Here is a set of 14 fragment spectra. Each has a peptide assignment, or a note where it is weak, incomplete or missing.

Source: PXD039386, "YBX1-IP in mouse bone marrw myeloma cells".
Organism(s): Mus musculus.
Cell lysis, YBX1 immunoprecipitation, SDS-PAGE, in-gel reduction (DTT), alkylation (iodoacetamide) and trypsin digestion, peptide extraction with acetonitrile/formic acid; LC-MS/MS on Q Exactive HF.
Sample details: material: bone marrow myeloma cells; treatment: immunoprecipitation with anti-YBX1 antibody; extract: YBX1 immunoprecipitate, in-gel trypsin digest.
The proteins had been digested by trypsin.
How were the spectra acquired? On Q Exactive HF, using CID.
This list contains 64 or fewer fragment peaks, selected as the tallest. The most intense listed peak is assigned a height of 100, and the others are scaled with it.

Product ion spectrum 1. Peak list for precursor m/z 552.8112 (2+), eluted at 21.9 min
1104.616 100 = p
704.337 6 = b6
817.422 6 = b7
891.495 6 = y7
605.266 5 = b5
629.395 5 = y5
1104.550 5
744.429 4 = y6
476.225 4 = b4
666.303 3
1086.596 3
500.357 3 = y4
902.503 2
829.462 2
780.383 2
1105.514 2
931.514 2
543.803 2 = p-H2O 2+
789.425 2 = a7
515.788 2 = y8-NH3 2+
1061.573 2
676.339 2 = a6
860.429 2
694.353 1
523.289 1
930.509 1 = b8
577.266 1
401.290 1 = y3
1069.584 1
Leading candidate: GRFDEVLIR
How sure: very strong
Modified residues: none
Precursor mass error: -0.8 ppm
Source protein: Unconventional myosin-Ic (Myo1c, Q9WTI7)
Residues: 635-643
Protein's organism: Mus musculus
Measured neutral mass: 1103.608 Da

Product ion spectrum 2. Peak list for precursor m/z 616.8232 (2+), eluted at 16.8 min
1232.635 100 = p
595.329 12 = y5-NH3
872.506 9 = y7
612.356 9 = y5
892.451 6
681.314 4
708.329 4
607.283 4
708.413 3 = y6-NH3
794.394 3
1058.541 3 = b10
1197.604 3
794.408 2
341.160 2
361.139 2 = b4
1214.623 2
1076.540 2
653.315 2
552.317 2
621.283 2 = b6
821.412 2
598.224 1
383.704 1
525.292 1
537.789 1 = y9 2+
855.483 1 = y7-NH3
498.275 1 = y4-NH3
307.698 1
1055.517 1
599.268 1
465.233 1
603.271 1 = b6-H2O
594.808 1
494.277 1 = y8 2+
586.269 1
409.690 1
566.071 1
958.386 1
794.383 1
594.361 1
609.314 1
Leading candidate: GTSDFLPSRPR
How sure: very strong
Modified residues: none
Precursor mass error: +0.7 ppm
Source protein: Protein-lysine 6-oxidase (Lox, P28301)
Residues: 267-277
Protein's organism: Mus musculus
Measured neutral mass: 1231.632 Da

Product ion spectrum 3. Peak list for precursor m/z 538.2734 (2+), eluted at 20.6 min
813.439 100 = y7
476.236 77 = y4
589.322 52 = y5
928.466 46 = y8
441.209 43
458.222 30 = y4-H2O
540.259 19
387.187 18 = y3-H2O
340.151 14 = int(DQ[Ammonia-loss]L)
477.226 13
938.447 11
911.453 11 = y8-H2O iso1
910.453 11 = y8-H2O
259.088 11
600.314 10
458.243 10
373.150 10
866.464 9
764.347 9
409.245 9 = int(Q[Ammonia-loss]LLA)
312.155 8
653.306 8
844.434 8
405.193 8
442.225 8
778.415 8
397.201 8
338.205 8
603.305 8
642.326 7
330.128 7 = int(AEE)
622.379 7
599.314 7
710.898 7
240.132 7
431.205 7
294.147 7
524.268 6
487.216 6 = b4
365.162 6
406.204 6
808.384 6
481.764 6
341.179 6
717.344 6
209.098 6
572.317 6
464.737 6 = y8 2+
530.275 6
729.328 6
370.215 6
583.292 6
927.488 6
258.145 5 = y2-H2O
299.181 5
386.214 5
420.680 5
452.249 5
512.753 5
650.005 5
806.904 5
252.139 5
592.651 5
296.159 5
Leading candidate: FDQ[Ammonia-loss]LLAEEK
How sure: moderate
Measured neutral mass: 1074.532 Da

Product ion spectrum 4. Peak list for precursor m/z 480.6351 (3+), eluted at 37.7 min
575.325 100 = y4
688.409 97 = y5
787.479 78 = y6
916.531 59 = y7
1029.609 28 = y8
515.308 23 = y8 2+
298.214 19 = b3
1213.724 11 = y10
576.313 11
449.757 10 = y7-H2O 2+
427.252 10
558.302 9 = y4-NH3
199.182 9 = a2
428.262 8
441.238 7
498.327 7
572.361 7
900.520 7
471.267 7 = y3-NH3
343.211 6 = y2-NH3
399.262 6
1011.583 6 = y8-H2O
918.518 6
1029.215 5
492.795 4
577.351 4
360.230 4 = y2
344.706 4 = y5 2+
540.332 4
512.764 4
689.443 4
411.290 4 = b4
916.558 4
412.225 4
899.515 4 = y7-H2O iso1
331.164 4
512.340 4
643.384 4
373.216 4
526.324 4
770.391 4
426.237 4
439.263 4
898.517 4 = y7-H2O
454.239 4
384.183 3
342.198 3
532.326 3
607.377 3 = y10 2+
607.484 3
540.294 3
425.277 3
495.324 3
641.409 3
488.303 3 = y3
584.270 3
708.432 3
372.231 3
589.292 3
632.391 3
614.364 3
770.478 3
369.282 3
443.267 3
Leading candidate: LIALLEVLSQK[Carbamidomethyl]R
How sure: moderate
Measured neutral mass: 1438.883 Da

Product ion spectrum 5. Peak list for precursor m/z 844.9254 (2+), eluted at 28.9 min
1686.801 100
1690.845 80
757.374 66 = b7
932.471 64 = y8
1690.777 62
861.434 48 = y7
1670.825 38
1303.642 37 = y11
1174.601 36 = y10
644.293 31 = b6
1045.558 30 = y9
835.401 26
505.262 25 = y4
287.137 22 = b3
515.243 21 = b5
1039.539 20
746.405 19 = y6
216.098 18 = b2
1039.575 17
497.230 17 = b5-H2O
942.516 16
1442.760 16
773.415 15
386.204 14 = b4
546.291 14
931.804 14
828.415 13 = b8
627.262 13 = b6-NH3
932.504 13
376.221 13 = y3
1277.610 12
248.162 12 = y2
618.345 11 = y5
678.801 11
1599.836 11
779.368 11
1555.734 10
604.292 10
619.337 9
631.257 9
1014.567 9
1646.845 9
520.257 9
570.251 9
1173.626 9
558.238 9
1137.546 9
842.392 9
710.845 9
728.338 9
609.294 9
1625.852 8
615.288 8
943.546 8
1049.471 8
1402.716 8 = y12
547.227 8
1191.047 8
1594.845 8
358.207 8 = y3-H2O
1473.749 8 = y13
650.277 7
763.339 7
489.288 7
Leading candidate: SQAVEELADQLEQTK
How sure: very strong
Modified residues: none
Precursor mass error: +5.8 ppm
Source protein: Myosin-9 (Myh9, Q8VDD5)
Residues: 1195-1209
Protein's organism: Mus musculus
Measured neutral mass: 1687.836 Da

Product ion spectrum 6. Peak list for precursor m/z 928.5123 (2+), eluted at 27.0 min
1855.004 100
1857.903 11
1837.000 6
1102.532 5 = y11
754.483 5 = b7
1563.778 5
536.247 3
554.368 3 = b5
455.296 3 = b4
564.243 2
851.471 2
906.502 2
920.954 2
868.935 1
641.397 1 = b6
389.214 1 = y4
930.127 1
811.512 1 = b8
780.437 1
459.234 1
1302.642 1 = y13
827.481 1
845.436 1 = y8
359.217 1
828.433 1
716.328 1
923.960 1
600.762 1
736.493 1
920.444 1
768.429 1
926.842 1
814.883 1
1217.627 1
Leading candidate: [Carbamidomethyl]-GVKLVSIGAEEIVDGNAK
How sure: very weak
Not ruled out: GVK[Carbamidomethyl]LVSIGAEEIVDGNAK (very weak)
Localization is not certain.
Measured neutral mass: 1855.010 Da

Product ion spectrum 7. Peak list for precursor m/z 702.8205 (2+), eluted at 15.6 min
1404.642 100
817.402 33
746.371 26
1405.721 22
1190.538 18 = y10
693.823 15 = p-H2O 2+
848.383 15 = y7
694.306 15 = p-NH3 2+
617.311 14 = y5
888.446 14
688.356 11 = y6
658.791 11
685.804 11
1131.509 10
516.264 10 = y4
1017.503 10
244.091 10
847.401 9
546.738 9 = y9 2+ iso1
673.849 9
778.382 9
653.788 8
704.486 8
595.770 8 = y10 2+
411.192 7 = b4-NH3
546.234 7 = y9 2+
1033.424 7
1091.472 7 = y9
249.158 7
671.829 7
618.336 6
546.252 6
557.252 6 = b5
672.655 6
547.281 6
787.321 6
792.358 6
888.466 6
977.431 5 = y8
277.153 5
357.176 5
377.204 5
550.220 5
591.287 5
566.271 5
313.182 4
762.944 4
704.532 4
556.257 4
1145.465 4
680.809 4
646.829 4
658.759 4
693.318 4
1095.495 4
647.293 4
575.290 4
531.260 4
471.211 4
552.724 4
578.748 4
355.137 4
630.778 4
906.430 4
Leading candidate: VDVNEC[Carbamidomethyl]ATGFHR
How sure: very strong
Modified residues: carbamidomethylation on C6
Precursor mass error: +0.9 ppm
Measured neutral mass: 1403.626 Da

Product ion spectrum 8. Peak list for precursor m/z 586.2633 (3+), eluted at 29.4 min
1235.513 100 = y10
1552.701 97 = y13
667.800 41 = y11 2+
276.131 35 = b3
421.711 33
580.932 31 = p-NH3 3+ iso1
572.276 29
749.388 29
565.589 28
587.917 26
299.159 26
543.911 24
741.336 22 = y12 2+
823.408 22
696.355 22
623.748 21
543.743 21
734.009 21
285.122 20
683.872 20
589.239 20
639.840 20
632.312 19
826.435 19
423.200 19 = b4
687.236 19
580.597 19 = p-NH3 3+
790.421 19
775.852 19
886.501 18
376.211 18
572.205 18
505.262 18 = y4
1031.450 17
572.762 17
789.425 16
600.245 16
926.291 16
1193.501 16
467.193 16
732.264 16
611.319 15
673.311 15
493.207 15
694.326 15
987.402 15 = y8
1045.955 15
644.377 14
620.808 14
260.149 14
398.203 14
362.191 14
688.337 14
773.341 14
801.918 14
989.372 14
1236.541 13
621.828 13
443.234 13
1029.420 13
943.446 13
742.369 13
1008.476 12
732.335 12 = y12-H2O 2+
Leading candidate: GFAFVTFDDHDSVD[Carbamidomethyl]K
How sure: very weak
Not ruled out: GFAFVTFDDH[Carbamidomethyl]DSVDK (very weak); GFAFVTFDDHDSVDK[Carbamidomethyl] (very weak)
Localization is not certain.
Measured neutral mass: 1755.768 Da

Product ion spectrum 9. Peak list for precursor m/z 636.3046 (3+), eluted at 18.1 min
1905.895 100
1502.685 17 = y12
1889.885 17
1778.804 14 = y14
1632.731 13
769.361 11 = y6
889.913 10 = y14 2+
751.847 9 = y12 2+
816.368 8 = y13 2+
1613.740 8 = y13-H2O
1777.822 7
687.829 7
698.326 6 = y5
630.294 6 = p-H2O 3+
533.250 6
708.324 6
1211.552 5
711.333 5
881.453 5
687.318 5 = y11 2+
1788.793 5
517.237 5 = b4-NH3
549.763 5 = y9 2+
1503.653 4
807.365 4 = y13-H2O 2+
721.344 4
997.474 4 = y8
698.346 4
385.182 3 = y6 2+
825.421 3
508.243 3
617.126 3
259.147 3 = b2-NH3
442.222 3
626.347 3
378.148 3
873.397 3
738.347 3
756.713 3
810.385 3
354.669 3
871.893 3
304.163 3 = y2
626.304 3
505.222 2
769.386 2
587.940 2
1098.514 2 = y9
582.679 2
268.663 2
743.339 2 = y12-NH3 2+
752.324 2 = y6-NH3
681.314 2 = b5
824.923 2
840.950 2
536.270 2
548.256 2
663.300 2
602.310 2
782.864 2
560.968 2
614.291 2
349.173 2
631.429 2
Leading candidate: KFEEFQTDLAAH[Carbamidomethyl]EER
How sure: weak
Not ruled out: KFEEFQTDLAAHE[Carbamidomethyl]ER (very weak)
Localization is not certain.
Measured neutral mass: 1905.892 Da

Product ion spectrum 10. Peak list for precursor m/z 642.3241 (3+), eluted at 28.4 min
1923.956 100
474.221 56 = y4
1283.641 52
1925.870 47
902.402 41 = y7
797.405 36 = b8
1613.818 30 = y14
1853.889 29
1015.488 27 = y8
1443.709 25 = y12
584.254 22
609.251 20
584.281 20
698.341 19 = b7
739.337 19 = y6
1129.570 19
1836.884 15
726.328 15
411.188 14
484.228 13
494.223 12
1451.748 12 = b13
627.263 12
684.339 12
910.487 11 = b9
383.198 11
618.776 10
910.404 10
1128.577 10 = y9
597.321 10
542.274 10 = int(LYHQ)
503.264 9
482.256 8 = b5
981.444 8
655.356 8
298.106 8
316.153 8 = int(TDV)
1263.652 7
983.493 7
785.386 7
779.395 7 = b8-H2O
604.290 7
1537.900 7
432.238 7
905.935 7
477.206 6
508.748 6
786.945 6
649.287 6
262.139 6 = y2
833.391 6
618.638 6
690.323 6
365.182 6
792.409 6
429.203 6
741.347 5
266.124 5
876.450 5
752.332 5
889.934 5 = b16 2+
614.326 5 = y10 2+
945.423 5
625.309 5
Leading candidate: VT[Dehydrated]EGLTDVILYHQPDDK
How sure: weak
Not ruled out: VTE[Dehydrated]GLTDVILYHQPDDK (very weak)
Localization is not certain.
Source protein: Heterogeneous nuclear ribonucleoprotein Q (Syncrip, Q7TMK9)
Residues: 266-282
Protein's organism: Mus musculus
Measured neutral mass: 1923.950 Da

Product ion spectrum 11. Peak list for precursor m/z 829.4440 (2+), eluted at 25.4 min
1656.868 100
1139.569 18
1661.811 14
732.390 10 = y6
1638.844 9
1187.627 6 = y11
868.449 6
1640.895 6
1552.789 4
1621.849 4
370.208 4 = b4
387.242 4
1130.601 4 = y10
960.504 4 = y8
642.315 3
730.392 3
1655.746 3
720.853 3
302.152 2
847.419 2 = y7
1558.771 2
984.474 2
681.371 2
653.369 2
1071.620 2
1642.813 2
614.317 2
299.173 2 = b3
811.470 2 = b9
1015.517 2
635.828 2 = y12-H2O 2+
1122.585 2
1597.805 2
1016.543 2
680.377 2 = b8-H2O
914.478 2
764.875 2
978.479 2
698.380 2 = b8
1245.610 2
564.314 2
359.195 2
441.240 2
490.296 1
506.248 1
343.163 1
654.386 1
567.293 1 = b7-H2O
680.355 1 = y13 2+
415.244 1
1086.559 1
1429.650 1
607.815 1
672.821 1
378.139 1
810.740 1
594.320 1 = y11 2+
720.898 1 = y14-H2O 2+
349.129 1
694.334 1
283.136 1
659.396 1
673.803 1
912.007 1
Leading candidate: AQVATGGIIDPVHSHR
How sure: strong
Modified residues: none
Precursor mass error: +2.3 ppm
Source protein: Plectin (Plec, Q9QXS1)
Residues: 3611-3626
Protein's organism: Mus musculus
Measured neutral mass: 1656.873 Da

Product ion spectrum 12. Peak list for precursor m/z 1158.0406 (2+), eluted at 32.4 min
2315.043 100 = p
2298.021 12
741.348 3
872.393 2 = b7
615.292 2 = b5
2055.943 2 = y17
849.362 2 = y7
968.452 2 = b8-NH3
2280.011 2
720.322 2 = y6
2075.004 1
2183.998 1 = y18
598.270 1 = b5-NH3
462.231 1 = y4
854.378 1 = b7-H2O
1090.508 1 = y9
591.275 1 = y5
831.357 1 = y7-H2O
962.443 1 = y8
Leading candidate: MQQNIQELE[Dehydrated]EQLEEEESAR
How sure: very weak
Not ruled out: MQQNIQELEE[Dehydrated]QLEEEESAR (very weak)
Localization is not certain.
Measured neutral mass: 2314.067 Da

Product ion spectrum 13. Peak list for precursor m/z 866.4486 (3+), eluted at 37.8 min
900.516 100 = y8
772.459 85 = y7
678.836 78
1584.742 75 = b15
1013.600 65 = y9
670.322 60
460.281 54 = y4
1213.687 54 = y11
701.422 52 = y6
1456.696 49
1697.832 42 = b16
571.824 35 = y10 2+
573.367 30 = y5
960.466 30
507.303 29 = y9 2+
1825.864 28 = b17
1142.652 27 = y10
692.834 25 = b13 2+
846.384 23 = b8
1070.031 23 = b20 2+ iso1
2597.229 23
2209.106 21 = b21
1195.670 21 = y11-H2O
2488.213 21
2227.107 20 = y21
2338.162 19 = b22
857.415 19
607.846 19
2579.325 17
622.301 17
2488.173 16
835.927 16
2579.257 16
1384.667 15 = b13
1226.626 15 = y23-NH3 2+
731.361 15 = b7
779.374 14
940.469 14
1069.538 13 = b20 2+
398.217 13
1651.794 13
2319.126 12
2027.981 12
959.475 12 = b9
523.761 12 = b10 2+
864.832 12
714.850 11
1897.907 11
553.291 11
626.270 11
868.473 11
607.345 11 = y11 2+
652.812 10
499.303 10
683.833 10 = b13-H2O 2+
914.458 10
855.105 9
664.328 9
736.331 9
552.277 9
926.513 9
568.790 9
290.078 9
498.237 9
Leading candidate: KLEGDSTDLSD[Dehydrated]QIAELQAQIAELK
How sure: weak
Not ruled out: KLEGDSTDLS[Dehydrated]DQIAELQAQIAELK (very weak)
Localization is not certain.
Source protein: Myosin-9 (Myh9, Q8VDD5)
Residues: 1052-1075
Protein's organism: Mus musculus
Measured neutral mass: 2596.324 Da

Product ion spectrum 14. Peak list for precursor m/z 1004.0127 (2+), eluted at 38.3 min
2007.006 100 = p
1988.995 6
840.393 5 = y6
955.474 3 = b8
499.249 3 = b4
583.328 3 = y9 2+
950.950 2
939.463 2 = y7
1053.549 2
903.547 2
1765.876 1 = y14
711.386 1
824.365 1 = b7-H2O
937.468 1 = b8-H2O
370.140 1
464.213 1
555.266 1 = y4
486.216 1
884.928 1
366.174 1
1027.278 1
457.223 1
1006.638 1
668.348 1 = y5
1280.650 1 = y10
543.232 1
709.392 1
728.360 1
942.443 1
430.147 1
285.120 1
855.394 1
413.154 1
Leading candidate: LQQELDDLLVD[Carbamidomethyl]LDHQR
How sure: moderate
Measured neutral mass: 2006.011 Da